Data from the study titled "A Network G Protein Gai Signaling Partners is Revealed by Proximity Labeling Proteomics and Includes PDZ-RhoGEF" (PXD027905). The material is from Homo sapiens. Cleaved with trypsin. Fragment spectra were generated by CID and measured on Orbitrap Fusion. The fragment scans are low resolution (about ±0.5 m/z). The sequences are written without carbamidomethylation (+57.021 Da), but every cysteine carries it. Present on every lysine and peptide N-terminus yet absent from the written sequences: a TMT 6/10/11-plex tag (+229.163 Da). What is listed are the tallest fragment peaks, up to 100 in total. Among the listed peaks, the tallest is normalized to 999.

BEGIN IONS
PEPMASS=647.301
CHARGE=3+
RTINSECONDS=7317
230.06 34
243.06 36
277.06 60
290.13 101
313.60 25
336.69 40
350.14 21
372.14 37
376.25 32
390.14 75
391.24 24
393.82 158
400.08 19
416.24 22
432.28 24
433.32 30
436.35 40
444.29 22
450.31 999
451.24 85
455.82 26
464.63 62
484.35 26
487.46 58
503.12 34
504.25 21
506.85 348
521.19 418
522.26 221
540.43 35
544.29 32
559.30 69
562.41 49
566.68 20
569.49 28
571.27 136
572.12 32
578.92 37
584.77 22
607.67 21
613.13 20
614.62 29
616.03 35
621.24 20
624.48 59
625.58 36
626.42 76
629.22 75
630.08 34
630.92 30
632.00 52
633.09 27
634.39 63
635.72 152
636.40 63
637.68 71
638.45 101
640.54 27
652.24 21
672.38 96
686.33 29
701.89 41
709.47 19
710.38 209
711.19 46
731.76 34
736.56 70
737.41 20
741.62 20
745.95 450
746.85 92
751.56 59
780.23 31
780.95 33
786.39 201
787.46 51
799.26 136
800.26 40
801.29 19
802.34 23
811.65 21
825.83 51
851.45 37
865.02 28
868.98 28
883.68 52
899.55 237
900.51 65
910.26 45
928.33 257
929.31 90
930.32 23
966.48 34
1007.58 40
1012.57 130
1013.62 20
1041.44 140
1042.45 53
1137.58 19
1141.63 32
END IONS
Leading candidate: GEAGQNLLEM[Oxidation]MACDR
Assignment confidence: 90%
Next best: GEAGQNLLEMM[Oxidation]ACDR, probability 5%
The site of the modification is ambiguous.
Chemical formula: C74[13C]4H131N22[15N]O28S3
Calculated monoisotopic mass: 1938.8801 Da
Share of listed intensity explained: 59%
Cleavages seen: 11 of 14
Precursor neutral mass: 1938.881 Da
Fragment annotation for the leading candidate: 290.13 y2, 393.82 b6(2+), 416.24 b2, 450.31 b7(2+) or y3, 464.63 y7(2+), 506.85 b8(2+), 521.19 y4, 544.29 b4, 571.27 b9(2+), 652.24 y5, 672.38 b5, 710.38 b11(2+), 745.95 b12(2+), 786.39 b6, 787.46 b6 13C, 799.26 y6, 800.26 y6 13C, 899.55 b7, 900.51 b7 13C, 928.33 y7, 929.31 y7 13C, 1012.57 b8, 1013.62 b8 13C, 1041.44 y8, 1042.45 y8 13C, 1141.63 b9